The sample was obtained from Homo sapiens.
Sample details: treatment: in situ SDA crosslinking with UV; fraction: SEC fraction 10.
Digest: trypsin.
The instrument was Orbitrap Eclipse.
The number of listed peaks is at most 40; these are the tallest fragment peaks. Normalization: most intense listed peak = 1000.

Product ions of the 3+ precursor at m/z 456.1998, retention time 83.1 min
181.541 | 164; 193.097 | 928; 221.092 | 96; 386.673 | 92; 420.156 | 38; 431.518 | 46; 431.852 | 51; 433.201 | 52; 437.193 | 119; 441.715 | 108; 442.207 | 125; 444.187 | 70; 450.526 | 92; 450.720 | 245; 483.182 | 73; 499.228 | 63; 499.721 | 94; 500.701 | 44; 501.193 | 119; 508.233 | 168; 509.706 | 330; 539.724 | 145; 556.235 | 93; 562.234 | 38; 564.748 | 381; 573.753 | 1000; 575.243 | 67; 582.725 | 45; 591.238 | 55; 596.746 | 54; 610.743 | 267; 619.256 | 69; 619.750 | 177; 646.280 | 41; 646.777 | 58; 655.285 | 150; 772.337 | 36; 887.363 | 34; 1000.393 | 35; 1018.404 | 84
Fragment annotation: none made
Proposed sequence: none found
Measured neutral mass: 1365.578 Da